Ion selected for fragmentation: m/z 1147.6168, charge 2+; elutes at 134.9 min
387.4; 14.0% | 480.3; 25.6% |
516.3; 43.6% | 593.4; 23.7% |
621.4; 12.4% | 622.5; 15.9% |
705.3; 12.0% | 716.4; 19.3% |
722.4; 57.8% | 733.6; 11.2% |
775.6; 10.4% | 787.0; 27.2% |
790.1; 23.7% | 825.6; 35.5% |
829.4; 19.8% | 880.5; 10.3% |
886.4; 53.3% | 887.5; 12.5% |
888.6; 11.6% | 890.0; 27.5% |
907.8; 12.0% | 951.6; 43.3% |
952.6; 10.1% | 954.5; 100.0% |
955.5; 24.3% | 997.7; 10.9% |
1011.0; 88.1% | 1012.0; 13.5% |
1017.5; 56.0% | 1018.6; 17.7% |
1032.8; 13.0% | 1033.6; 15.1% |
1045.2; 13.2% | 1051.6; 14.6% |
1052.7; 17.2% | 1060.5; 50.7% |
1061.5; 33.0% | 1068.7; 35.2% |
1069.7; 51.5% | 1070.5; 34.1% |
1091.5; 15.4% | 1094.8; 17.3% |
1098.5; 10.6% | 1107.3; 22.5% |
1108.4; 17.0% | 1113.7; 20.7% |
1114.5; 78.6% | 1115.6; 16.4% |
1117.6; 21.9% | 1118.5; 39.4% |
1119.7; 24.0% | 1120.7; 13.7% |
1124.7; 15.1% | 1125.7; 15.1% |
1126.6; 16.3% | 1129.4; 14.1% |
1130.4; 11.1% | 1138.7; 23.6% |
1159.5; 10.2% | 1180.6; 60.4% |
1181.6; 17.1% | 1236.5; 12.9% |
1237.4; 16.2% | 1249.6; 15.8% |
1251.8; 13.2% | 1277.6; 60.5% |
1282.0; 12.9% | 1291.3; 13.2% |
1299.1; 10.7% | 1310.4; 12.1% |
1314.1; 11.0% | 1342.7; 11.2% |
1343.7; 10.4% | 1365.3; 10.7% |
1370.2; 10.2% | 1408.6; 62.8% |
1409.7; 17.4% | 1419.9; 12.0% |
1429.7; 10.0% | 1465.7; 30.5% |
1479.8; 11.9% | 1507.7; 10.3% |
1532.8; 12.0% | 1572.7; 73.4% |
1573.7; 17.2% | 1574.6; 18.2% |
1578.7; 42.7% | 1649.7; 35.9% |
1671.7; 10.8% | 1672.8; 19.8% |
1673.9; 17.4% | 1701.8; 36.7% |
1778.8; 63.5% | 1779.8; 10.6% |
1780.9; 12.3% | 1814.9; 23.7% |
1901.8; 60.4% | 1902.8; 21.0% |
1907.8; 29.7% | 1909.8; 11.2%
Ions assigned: y4 = 516.3; y6 = 716.4; y7 = 829.4; y8 = 886.4; y9 = 1017.5; y10 = 1180.6; y14 = 1672.8; b6 = 951.6; b7 = 1114.5; b8 = 1277.6; b9 = 1408.6; b10 = 1465.7; b11 = 1578.7; b12 = 1649.7; b12²⁺ = 825.6; b13 = 1778.8; b14 = 1907.8; b14²⁺ = 954.5; b15²⁺ = 1011.0; b16²⁺ = 1060.5; a8 = 1249.6; precursor-H2O²⁺ = 1138.7; y8 M+1 = 887.5; b6 M+1 = 952.6; y9 M+1 = 1018.6; b7 M+1 = 1115.6; y10 M+1 = 1181.6; b9 M+1 = 1409.7; y14 M+1 = 1673.9; b13 M+1 = 1779.8
ID: TK[TMT6plex]YSLEYYMGLAEELVR (90%)
Molecular formula: C102[13C]4H165N22[15N]O31S; Precursor error: +14.1 ppm; Matched intensity: 46%; Bond coverage: 12 of 16; Precursor neutral mass: 2293.219 Da

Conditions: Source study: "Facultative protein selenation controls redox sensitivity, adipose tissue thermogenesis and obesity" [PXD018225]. Sample organism: Mus musculus. The proteins underwent trypsin digestion. Mass spectrometer: LTQ Orbitrap Velos. Fragmentation method: CID. Fragment tolerance: 0.5 m/z.